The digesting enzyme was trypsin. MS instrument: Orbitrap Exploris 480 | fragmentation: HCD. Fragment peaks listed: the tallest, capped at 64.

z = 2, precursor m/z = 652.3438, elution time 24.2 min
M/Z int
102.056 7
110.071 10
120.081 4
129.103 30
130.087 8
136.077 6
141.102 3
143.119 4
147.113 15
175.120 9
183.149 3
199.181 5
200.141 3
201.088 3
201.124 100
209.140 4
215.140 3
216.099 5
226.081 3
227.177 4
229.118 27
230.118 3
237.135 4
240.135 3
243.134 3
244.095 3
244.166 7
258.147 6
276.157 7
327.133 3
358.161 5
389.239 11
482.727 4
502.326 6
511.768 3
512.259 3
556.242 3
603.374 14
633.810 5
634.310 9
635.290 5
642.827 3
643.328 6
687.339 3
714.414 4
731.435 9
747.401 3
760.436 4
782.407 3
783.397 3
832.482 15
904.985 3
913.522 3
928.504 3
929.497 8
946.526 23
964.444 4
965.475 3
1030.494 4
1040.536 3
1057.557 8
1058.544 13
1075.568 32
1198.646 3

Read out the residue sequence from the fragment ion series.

The neutral mass is 1302.673 Da for the 2+ precursor at m/z 652.3438.

From a start of water plus a proton (19.018), the y ions read from the C-terminal end:
y1 147.113: +128.095 = K
y2 276.157: +129.044 = E
y3 389.239: +113.082 = L/I
y4 502.326: +113.087 = L/I
y5 603.374: +101.048 = T
y6 731.435: +128.061 = Q
y7 832.482: +101.047 = T
y8 946.526: +114.044 = N
y9 1075.568: +129.042 = E
Between the last y ion and the whole peptide (MH+): 228.11 = perhaps D + L/I, or E + V, or M + P (order unknown)

Reading from the N-terminal end, the b series starts at a proton (1.007):
b2 229.118: +228.111 = perhaps D + L/I, or E + V, or M + P (order unknown)
b3 358.161: +129.043 = E

From these steps alone: (228.111 Da)ENTQTLLEK. L is written for L/I.

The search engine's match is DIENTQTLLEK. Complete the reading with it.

Gap 228.111 -> DI (228.111)
The peptide's calculated mass is 1302.667 Da.

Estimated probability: 99%
Ion assignments: Imm-E = 102.056 | y1-H2O = 129.103 | y1-NH3 = 130.087 | y1 = 147.113 | internal-LL-CO = 199.181 | a2 = 201.124 | internal-TL = 215.140 | internal-NT = 216.099 | internal-EN-H2O = 226.081 | internal-LL = 227.177 | b2 = 229.118 | internal-IE = 243.134 | internal-EN = 244.095 | y2-H2O = 258.147 | y2 = 276.157 | b3 = 358.161 | y3 = 389.239 | y4 = 502.326 | y5 = 603.374 | y6-NH3 = 714.414 | y6 = 731.435 | y7 = 832.482 | y8-H2O = 928.504 | y8-NH3 = 929.497 | y8 = 946.526 | y9-H2O = 1057.557 | y9-NH3 = 1058.544 | y9 = 1075.568